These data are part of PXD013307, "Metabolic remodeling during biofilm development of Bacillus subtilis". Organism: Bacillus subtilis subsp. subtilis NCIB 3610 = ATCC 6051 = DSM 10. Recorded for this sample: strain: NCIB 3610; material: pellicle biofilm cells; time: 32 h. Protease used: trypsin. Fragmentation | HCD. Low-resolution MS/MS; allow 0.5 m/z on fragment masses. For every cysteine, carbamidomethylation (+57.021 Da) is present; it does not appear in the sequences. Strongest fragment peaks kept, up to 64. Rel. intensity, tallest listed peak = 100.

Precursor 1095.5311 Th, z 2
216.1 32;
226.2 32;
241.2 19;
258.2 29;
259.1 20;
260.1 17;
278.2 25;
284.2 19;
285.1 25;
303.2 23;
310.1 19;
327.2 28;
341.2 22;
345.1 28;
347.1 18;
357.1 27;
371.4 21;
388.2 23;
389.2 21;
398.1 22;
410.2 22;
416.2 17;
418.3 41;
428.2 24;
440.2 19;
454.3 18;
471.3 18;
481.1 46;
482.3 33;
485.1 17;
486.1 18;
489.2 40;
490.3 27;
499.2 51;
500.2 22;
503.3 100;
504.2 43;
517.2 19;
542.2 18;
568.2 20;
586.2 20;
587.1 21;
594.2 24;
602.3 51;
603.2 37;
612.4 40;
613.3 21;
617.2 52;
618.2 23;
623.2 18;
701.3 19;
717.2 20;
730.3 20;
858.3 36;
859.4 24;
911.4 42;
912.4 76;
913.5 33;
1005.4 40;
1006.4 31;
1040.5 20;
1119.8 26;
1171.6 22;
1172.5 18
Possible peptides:
#1 SQEEENINQIFGAINPQMK, 0.99
Calculated mass: 2189.0423 Da | Precursor error: +2.4 ppm | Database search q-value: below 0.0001 | From protein: Toxin YxiD (yxiD, P42296) | Taxon: Bacillus subtilis
Peak identities:
503.3  y4
617.2  y5
504.2  y4 iso1
1005.4  y9
858.3  y8
216.1  b2
1006.4  y9 iso1
345.1  b3
327.2  b3-H2O
278.2  y2
859.4  y8 iso1
618.2  y5 iso1
388.2  y3-H2O
586.2  b5-NH3
717.2  b6
730.3  y6